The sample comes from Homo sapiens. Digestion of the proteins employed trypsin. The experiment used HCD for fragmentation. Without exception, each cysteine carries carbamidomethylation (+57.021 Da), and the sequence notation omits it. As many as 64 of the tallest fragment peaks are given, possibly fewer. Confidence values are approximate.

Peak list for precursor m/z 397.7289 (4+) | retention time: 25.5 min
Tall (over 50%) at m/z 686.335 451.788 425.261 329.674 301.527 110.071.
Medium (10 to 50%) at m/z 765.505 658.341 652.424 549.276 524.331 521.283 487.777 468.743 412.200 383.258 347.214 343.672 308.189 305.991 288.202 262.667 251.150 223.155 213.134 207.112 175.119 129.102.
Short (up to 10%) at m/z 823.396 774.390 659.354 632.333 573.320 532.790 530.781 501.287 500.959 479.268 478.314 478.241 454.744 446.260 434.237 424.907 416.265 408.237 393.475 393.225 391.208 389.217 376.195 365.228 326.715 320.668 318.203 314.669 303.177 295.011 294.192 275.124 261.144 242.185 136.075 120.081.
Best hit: SFRSAHHLKVHLR (99%)
Mods: none; Monoisotopic mass: 1586.8906 Da; Error: -2.6 ppm; Intensity explained: 79%; Bonds covered: 11 of 12; Species: Homo sapiens; Neutral mass: 1586.886 Da; Residues the ladder does not order: F2-R3
Interpreted peaks:
y1+: 175.12
y2+: 288.20
y3+: 425.26
y3++: 213.13
y4+: 524.33
y4++: 262.67
y5+: 652.42
y5++: 326.72
y6+: 765.51
y6++: 383.26
y7++: 451.79
y7+++: 301.53
y8+++: 347.21
y12+++: 500.96
b3+: 391.21
b4+: 478.24
b5+: 549.28
b6+: 686.34
b6++: 343.67
b7+: 823.40
b7++: 412.20
b8++: 468.74
b9++: 532.79
b11+++: 434.24
y3-NH3+: 408.24
y5-NH3++: 318.20
b10-H2O++: 573.32
a2+: 207.11
a5+: 521.28
a6+: 658.34
prec-H2O++++: 393.23
prec-NH3++++: 393.48
internal HL-CO: 223.16
internal LK: 242.19
internal HL: 251.15
internal HH: 275.12
internal KVH: 365.23
internal HLKV: 478.31
immonium H: 110.07
immonium F: 120.08